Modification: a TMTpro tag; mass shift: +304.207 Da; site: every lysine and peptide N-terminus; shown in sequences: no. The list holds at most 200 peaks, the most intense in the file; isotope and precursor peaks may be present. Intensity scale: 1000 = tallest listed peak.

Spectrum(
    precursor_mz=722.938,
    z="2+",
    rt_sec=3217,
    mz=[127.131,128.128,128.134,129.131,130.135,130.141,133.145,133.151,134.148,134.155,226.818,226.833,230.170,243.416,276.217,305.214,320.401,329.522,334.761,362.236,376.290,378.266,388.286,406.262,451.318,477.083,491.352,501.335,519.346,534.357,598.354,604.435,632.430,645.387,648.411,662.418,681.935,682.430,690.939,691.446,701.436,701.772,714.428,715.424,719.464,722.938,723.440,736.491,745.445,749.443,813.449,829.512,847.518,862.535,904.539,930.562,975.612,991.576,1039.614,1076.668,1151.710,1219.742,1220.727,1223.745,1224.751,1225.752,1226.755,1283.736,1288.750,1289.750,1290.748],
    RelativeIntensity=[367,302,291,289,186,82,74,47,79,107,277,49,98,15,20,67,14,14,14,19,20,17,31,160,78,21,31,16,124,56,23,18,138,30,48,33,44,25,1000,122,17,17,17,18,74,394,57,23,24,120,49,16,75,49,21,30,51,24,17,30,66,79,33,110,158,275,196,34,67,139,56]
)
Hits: {"TILSQM(ox)K": "99%"}
PTMs: oxidation on M6 | Formula: C51[13C]14H115N11[15N]4O18S | Theoretical neutral mass: 1443.8616 Da | Backbone bonds with an ion: 6 of 6 | Protein match: Uncharacterized protein (Bd1937, Q6MLR9) | Position in protein: 410-416 | Residues the ladder does not order: none
Peak annotations:
127.13: tag reporter
128.13: tag reporter
128.13: tag reporter
129.13: tag reporter
130.14: tag reporter
130.14: tag reporter
133.15: tag reporter
133.15: tag reporter
134.15: tag reporter
134.16: tag reporter
305.21: intact tag
378.27: a1
406.26: b1
451.32: y1
491.35: a2
501.34: b2-H2O
519.35: b2
534.36: y2-CH4SO
598.35: y2
604.44: a3
632.43: b3
662.42: y3-CH4SO
690.94: p-CH4SO^2
691.45: p-CH4SO^2 isotope
714.43: p-NH3^2
719.46: b4
722.94: p^2
723.44: p^2 isotope
749.44: y4-CH4SO
813.45: y4
829.51: b5-H2O
847.52: b5
862.54: y5-CH4SO
930.56: b6-CH4SO
975.61: y6-CH4SO
1039.61: y6

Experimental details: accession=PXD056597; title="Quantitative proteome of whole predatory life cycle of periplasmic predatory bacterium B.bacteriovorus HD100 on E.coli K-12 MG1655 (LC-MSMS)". Taxon: Bdellovibrio bacteriovorus HD100. Conditions of this sample: strain: HD100 and K-12 MG1655; material: cell pellet; genotype: wild type; medium: Ca/HEPES buffer. Enzyme used for proteolysis: trypsin. MS/MS acquired on Orbitrap Fusion Lumos.